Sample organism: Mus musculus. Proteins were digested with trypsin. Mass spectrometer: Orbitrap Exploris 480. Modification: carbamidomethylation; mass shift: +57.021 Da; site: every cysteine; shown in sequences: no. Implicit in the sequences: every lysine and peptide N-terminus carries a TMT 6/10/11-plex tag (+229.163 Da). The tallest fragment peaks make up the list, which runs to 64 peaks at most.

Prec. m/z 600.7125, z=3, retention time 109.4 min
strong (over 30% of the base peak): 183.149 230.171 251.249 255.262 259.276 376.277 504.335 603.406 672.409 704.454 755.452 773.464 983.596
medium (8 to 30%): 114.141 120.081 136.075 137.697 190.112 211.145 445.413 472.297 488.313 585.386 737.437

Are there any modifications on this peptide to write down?
None.

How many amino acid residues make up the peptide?
Its length is 12 residues.

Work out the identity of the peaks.
376.277 → y1
504.335 → y2
603.406 → y3
704.454 → y4
472.297 → b2
585.386 → b3
672.409 → b4
773.464 → b5
983.596 → b7
755.452 → b5-H2O
183.149 → int. PL-CO
211.145 → int. PL
230.171 → intact tag

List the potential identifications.
* EILSTPLLTVQK, confident

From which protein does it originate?
5-taurinomethyluridine-[tRNA] synthase subunit MTO1, mitochondrial (Mto1, Q923Z3), residues 140 to 151.

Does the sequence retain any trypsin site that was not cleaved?
Count: 0.

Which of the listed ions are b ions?
b2, b3, b4, b5 and b7.